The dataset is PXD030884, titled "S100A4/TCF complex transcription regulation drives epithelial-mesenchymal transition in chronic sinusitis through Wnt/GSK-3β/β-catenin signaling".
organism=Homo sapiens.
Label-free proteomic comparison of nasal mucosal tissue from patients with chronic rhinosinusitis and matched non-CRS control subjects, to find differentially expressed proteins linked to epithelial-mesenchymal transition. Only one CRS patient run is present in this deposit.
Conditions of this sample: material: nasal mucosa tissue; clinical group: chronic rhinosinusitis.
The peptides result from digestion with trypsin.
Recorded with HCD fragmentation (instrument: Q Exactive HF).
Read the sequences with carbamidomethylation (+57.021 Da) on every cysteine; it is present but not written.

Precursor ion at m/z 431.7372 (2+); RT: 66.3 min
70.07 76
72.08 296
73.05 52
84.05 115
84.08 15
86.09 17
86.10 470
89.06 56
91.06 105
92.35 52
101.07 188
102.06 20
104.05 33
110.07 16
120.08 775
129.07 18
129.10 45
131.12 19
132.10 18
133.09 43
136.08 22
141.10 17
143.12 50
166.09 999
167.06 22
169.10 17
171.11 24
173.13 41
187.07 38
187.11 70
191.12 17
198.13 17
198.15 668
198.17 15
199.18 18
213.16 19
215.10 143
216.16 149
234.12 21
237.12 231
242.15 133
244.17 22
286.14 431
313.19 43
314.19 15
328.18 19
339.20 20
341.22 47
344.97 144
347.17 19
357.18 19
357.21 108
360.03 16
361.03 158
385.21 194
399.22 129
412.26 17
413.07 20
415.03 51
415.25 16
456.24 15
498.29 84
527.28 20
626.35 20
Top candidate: VDAVLQAF
Chance of being right: 98%
Runners-up: none close
Precursor error: +0.3 ppm | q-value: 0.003 | Protein match: Stromelysin-2 (MMP10, P09238) | Protein positions: 436-443 | Observed mass: 861.460 Da | Specificity: one end was not made by the enzyme | Order not fixed by the main ion series: V1-D2
Peak labels: V immonium at 72.08; Q-NH3 immonium at 84.05; L/I immonium at 86.10; Q immonium at 101.07; F immonium at 120.08; internal AV-CO at 143.12; y1 at 166.09; internal AV at 171.11; internal DA at 187.07; a2 at 187.11; internal VL at 213.16; b2 at 215.10; y2 at 237.12; internal LQ at 242.15; b3 at 286.14; internal LQA at 313.19; internal VLQ at 341.22; y3-H2O at 347.17; a4 at 357.21; b4 at 385.21; internal DAVL at 399.22; internal AVLQ at 412.26; b5 at 498.29; b6 at 626.35